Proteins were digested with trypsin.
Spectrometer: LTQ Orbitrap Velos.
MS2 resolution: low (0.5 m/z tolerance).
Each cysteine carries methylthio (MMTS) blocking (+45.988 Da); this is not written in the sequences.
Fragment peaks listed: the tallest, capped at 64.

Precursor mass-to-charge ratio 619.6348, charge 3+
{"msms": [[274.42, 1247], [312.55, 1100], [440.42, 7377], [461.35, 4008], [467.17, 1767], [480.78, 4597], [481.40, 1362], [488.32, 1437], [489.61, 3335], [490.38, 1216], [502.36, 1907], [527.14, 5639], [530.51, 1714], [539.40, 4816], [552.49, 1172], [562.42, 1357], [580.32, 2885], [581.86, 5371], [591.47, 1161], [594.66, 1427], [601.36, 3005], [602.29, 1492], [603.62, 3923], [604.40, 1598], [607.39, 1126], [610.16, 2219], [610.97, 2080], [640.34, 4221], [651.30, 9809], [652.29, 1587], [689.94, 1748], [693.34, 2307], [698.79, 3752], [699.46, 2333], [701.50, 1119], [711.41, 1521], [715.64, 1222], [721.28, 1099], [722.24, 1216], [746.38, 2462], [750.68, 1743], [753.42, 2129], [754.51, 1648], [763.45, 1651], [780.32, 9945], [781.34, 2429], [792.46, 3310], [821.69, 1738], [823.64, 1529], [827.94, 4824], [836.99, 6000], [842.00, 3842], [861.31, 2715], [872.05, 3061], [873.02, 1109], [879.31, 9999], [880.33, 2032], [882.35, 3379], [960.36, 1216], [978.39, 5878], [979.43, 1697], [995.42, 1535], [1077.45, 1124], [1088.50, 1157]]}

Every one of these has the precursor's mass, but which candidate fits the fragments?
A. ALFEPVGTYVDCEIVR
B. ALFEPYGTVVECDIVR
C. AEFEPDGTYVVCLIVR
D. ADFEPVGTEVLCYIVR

B = ALFEPYGTVVECDIVR. Counting the matched b and y ions gives 10 for A, 14 for B, 2 for C and 2 for D.

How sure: confident
Annotation:
440.42 → b8(2+)
480.78 → b9-18(2+) or y8-18(2+)
489.61 → y8(2+) or b9(2+)
502.36 → y4
539.40 → b10(2+)
603.62 → b11(2+)
651.30 → y5
652.29 → y5 13C
698.79 → y12(2+)
721.28 → b6
763.45 → y13(2+)
780.32 → y6
781.34 → y6 13C
792.46 → b14(2+)
836.99 → y14(2+)
842.00 → b15(2+)
861.31 → y7-18 or b8-18
879.31 → y7 or b8
960.36 → b9-18 or y8-18
978.39 → y8 or b9
1077.45 → b10